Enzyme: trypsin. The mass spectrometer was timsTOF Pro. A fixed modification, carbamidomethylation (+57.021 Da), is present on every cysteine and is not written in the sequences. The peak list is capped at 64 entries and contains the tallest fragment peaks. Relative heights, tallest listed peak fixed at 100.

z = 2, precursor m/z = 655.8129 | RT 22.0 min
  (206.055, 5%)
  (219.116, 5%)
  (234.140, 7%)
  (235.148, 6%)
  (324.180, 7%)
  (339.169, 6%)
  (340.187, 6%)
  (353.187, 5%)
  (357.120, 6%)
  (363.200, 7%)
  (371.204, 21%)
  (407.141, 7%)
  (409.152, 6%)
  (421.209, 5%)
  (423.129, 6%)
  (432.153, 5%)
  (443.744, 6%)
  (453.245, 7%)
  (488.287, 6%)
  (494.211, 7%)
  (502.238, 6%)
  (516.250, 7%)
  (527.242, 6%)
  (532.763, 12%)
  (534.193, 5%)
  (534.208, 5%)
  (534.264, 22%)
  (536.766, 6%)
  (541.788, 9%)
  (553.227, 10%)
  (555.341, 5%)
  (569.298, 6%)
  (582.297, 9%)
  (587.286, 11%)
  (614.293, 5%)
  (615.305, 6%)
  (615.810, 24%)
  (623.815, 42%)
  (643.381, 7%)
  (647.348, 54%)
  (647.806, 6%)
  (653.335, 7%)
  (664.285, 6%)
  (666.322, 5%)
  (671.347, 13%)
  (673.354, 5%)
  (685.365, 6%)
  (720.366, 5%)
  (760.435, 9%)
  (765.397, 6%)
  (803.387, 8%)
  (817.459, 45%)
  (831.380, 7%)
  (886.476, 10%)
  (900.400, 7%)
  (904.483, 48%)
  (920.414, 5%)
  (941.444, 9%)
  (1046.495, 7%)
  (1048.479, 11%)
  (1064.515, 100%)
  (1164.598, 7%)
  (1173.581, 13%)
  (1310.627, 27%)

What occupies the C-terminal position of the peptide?
K = lysine.

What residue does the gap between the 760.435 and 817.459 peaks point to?
The match is glycine (G): gap 57.024, residue mass 57.021.

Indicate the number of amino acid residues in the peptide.
Number of residues: 11.

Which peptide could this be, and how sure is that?
M[Oxidation]VCSGLLYHSK
Assignment confidence: near certain
Next best: n/a

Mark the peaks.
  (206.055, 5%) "?"
  (219.116, 5%) "a2"
  (234.140, 7%) "y2"
  (235.148, 6%) "?"
  (324.180, 7%) "y5^2+"
  (339.169, 6%) "?"
  (340.187, 6%) "?"
  (353.187, 5%) "y3-H2O"
  (357.120, 6%) "?"
  (363.200, 7%) "?"
  (371.204, 21%) "y3"
  (407.141, 7%) "b3"
  (409.152, 6%) "?"
  (421.209, 5%) "?"
  (423.129, 6%) "?"
  (432.153, 5%) "?"
  (443.744, 6%) "y8-H2O^2+"
  (453.245, 7%) "?"
  (488.287, 6%) "?"
  (494.211, 7%) "?"
  (502.238, 6%) "?"
  (516.250, 7%) "y4-H2O"
  (527.242, 6%) "?"
  (532.763, 12%) "y9^2+"
  (534.193, 5%) "?"
  (534.208, 5%) "?"
  (534.264, 22%) "y4"
  (536.766, 6%) "?"
  (541.788, 9%) "?"
  (553.227, 10%) "?"
  (555.341, 5%) "?"
  (569.298, 6%) "?"
  (582.297, 9%) "y10^2+"
  (587.286, 11%) "?"
  (614.293, 5%) "?"
  (615.305, 6%) "?"
  (615.810, 24%) "?"
  (623.815, 42%) "precursor-CH4SO^2+"
  (643.381, 7%) "?"
  (647.348, 54%) "y5"
  (647.806, 6%) "?"
  (653.335, 7%) "?"
  (664.285, 6%) "b6"
  (666.322, 5%) "?"
  (671.347, 13%) "?"
  (673.354, 5%) "?"
  (685.365, 6%) "?"
  (720.366, 5%) "?"
  (760.435, 9%) "y6"
  (765.397, 6%) "?"
  (803.387, 8%) "?"
  (817.459, 45%) "y7"
  (831.380, 7%) "?"
  (886.476, 10%) "y8-H2O"
  (900.400, 7%) "?"
  (904.483, 48%) "y8"
  (920.414, 5%) "?"
  (941.444, 9%) "?"
  (1046.495, 7%) "y9-H2O"
  (1048.479, 11%) "?"
  (1064.515, 100%) "y9"
  (1164.598, 7%) "?"
  (1173.581, 13%) "?"
  (1310.627, 27%) "precursor"

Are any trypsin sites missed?
Missed sites: 0.

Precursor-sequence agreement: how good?
The error is -3.5 ppm relative to the theoretical m/z of 655.8152.

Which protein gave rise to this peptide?
Prenylcysteine oxidase 1 (LOC113110395, A0A6P6Q9Z0, Carassius auratus), residues 256 to 266; number of other genes with the same peptide: 13.

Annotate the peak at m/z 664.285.
Peak m/z 664.285 -> b6: the first 6 residues (MVCSGL), charge 1+.